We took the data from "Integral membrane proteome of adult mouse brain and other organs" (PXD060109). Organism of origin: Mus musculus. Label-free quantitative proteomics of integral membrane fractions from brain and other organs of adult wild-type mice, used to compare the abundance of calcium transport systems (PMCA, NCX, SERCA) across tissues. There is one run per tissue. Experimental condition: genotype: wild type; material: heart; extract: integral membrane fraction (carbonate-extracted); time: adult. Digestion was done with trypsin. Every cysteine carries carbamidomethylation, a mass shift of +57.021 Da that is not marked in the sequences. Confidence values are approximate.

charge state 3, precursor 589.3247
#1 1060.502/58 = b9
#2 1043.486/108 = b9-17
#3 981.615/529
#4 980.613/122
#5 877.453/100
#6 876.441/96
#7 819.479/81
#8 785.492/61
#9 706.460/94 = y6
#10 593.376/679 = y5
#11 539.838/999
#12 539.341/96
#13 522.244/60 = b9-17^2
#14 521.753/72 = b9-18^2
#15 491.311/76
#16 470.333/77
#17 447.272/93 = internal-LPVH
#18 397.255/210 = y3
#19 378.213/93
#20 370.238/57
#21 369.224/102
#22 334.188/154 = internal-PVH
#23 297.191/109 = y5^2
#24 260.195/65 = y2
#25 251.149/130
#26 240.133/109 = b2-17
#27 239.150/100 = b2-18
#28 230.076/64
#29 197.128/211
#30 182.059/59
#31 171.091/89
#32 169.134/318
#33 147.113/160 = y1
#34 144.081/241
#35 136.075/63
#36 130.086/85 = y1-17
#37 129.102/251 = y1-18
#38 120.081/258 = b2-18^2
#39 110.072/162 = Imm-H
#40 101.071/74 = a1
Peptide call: QKLFQADNDLPVHLK (prob. 90%)
Mods: none
Formula: C80H128N22O23
Monoisotopic mass: 1764.9523 Da
Intensity explained: 44%
Cleavages seen: 5 of 14
Species: Mus musculus